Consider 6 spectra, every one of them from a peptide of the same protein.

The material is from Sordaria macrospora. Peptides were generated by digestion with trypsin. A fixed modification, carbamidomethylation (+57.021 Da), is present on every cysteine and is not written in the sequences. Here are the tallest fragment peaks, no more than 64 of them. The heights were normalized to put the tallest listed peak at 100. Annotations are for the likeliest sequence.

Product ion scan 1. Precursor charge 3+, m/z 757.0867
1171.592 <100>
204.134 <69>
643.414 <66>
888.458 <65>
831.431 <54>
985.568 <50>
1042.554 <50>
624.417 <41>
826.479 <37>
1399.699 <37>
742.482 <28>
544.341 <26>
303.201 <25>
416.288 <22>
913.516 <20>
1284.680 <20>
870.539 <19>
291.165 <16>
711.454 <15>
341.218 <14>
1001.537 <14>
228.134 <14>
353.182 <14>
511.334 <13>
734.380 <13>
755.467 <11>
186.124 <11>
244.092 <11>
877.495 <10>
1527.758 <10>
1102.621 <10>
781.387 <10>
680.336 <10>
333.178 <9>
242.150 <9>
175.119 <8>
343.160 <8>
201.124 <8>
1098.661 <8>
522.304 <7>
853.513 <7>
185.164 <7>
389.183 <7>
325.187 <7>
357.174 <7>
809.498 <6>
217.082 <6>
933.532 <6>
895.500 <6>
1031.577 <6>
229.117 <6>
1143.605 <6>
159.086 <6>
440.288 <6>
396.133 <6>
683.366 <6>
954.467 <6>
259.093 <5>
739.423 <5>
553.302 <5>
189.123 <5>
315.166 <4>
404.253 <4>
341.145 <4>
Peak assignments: 204.134: y2, 303.201: y3, 416.288: y4, 544.341: y5, 643.414: y6, 742.482: y7, 870.539: y8, 985.568: y9, 1098.661: y10, 511.334: b4, 624.417: b5, 711.454: b6, 826.479: b7, 913.516: b8, 1042.554: b9, 1171.592: b10, 1284.680: b11, 1399.699: b12, 1527.758: b13, 186.124: y2-H2O, 853.513: y8-NH3, 895.500: b8-H2O, 1143.605: a10, 201.124: int(LS), 217.082: int(SE), 228.134: int(QV), 229.117: int(LD), 242.150: int(QL), 244.092: int(DQ), 259.093: int(EE), 341.218: int(VQL), 343.160: int(DQV), 357.174: int(LDQ), 440.288: int(VVQL)
Candidate peptides: {"IRQLLSDSEELDQVVQLVGK": 0.99}
Probable co-eluting peptide: LGQTTPQDLVSQLGPPDAIYR [z=3] - 175.119: y1, 522.304: y4, 734.380: y6, 831.431: y7, 888.458: y8, 1001.537: y9

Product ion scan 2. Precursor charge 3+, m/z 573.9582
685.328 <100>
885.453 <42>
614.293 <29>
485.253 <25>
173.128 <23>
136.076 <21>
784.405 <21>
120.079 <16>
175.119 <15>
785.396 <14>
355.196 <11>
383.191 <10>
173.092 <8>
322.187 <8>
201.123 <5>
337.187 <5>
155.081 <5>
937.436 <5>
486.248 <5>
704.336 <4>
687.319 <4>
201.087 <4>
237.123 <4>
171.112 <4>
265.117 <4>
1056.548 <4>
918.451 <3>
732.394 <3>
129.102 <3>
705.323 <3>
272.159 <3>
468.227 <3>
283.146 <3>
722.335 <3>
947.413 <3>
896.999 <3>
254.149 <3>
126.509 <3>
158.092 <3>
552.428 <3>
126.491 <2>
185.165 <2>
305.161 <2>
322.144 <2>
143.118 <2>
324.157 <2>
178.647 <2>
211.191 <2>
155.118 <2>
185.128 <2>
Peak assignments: 175.119: y1, 322.187: y2, 485.253: y3, 614.293: y4, 685.328: y5, 784.405: y6, 885.453: y7, 201.087: b2, 722.335: b7, 158.092: y1-NH3, 305.161: y2-NH3, 468.227: y3-NH3, 383.191: b4-H2O, 918.451: b9-H2O, 173.092: a2, 143.118: int(GI-CO), 171.112: int(GI), 173.128: int(SI-CO), 201.123: int(SI), 237.123: int(YT-CO), 254.149: int(ASI-H2O), 265.117: int(YT), 272.159: int(ASI), 120.079: immonium F, 136.076: immonium Y
Candidate peptides: {"EASIYTGITVAEYFR": 0.99}

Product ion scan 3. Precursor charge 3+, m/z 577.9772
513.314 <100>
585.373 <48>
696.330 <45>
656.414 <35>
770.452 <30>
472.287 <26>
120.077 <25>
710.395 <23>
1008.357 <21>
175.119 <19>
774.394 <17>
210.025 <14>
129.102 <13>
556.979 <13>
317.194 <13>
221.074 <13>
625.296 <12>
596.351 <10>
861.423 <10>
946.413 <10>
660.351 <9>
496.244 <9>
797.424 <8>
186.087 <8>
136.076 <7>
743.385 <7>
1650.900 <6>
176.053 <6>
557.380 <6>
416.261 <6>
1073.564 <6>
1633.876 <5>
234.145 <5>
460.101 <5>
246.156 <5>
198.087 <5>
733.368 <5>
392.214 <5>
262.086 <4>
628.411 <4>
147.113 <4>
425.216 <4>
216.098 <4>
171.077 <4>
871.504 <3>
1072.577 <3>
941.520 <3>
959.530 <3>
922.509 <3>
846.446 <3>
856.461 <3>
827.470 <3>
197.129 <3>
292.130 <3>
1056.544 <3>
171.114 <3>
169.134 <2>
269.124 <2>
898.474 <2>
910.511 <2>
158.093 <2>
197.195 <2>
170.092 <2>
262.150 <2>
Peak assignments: 175.119: y1, 246.156: y2, 317.194: y3, 416.261: y4, 513.314: y5, 660.351: y6, 774.394: y7, 861.423: y8, 472.287: b4, 585.373: b5, 656.414: b6, 770.452: b7, 871.504: b8, 1072.577: b10, 158.093: y1-NH3, 596.351: y6-CH4SO, 710.395: y7-CH4SO, 797.424: y8-CH4SO, 898.474: y9-CH4SO, 557.380: a5, 628.411: a6, 169.134: int(PV-CO), 171.114: int(VA), 186.087: int(AN), 197.129: int(PV), 198.087: int(NT-H2O), 216.098: int(NT), 262.086: int(NM[+15.9949])
Candidate peptides: {"RTTLIANTSNM[+15.9949]PVAAR": 0.99}

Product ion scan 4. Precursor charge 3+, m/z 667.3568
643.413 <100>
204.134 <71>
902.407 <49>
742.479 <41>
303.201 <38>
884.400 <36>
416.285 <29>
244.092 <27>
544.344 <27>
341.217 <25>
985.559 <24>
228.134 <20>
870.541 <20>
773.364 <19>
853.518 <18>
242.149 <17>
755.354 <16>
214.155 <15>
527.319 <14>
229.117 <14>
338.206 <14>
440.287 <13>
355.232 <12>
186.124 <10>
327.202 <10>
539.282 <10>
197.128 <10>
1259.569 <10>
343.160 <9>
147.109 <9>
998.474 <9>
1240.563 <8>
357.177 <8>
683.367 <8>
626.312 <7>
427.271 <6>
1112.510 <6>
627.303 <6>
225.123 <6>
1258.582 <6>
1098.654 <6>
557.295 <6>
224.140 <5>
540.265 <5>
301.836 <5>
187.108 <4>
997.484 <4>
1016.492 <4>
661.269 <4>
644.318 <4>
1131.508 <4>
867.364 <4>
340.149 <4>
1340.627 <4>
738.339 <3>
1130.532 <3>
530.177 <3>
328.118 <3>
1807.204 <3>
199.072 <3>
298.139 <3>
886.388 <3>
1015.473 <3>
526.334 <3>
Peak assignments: 204.134: y2, 303.201: y3, 416.285: y4, 544.344: y5, 643.413: y6, 742.479: y7, 870.541: y8, 985.559: y9, 1098.654: y10, 242.149: b2, 355.232: b3, 557.295: b5, 644.318: b6, 773.364: b7, 902.407: b8, 1130.532: b10, 1258.582: b11, 186.124: y2-H2O, 187.108: y2-NH3, 527.319: y5-NH3, 853.518: y8-NH3, 224.140: b2-H2O, 225.123: b2-NH3, 338.206: b3-NH3, 539.282: b5-H2O, 540.265: b5-NH3, 626.312: b6-H2O, 627.303: b6-NH3, 755.354: b7-H2O, 884.400: b8-H2O, 997.484: b9-H2O, 998.474: b9-NH3, 1112.510: b10-H2O, 1240.563: b11-H2O, 1340.627: b12-NH3, 214.155: a2, 228.134: int(QV), 229.117: int(LD), 244.092: int(DQ), 327.202: int(QVV), 341.217: int(VQL), 343.160: int(DQV), 357.177: int(LDQ), 440.287: int(VVQL)
Candidate peptides: {"QLLSDSEELDQVVQLVGK": 0.99}

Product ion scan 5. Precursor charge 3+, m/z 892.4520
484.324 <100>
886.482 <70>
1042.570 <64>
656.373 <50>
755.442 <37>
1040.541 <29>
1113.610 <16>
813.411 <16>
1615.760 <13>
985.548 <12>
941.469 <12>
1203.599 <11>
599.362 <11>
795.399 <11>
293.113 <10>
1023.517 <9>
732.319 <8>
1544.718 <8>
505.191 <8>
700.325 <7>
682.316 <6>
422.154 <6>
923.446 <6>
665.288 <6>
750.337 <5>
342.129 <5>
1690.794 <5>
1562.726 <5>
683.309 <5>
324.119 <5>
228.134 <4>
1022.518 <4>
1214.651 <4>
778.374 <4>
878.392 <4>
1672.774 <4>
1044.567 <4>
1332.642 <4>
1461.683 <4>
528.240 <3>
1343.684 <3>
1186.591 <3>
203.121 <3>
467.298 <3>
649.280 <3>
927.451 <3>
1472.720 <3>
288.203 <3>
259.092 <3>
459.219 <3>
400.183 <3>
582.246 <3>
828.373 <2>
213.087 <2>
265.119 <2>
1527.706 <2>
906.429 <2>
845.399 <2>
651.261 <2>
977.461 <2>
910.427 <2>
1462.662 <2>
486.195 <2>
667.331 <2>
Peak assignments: 288.203: y2, 484.324: y4, 656.373: y6, 755.442: y7, 886.482: y8, 985.548: y9, 1042.570: y10, 1113.610: y11, 1214.651: y12, 228.134: b2, 400.183: b4, 528.240: b5, 700.325: b7, 813.411: b8, 941.469: b9, 1040.541: b10, 1203.599: b11, 1332.642: b12, 1461.683: b13, 1562.726: b14, 1690.794: b16, 467.298: y4-NH3, 582.246: b6-NH3, 682.316: b7-H2O, 795.399: b8-H2O, 1022.518: b10-H2O, 1023.517: b10-NH3, 1544.718: b14-H2O, 1615.760: b15-H2O, 1672.774: b16-H2O, 213.087: int(DP), 259.092: int(EE), 265.119: int(YE-CO), 293.113: int(YE), 422.154: int(YEE)
Candidate peptides: {"INGDQATIQVYEETAGVMVGDPVLR": 0.99}

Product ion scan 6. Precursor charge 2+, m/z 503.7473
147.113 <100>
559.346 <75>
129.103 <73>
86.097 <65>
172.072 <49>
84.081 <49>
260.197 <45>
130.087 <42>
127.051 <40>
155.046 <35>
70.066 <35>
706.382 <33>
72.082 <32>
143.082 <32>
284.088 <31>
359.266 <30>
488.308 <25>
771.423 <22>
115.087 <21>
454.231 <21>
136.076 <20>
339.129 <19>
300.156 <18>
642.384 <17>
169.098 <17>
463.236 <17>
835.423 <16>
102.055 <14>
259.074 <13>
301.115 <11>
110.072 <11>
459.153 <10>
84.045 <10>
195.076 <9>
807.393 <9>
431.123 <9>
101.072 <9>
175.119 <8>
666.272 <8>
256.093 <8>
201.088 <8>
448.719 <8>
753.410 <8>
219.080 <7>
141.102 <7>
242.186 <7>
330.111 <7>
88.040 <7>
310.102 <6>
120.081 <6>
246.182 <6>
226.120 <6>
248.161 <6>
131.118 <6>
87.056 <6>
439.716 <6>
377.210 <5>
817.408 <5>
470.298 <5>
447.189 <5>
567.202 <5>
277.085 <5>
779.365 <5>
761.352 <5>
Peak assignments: 147.113: y1, 260.197: y2, 359.266: y3, 488.308: y4, 559.346: y5, 706.382: y6, 835.423: y7, 172.072: b2, 301.115: b3, 129.103: y1-H2O, 130.087: y1-NH3, 242.186: y2-H2O, 470.298: y4-H2O, 642.384: y6-CH4SO, 771.423: y7-CH4SO, 817.408: y7-H2O, 155.046: b2-NH3, 284.088: b3-NH3, 431.123: b4-NH3, 201.088: int(AE), 219.080: int(M[+15.9949]A), 259.074: int(EM[+15.9949]-H2O), 277.085: int(EM[+15.9949]), 300.156: int(AEV), 447.189: int(M[+15.9949]AEV), 72.082: immonium V, 84.045: immonium E-H2O, 84.081: immonium K-NH3, 86.097: immonium L/I, 87.056: immonium N, 102.055: immonium E
Candidate peptides: {"GNEM[+15.9949]AEVLK": 0.99}

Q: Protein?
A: V-type proton ATPase catalytic subunit A (SMACR_07533, A0A8S8ZUJ3).

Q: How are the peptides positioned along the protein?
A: INGDQATIQVYEETAGVMVGDPVLR (277-301), GNEMAEVLK (500-508), RTTLIANTSNMPVAAR (527-542), EASIYTGITVAEYFR (543-557), IRQLLSDSEELDQVVQLVGK (698-717), QLLSDSEELDQVVQLVGK (700-717).

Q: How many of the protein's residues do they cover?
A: Of the 830 residues in the protein, the peptides cover 85, or 10%.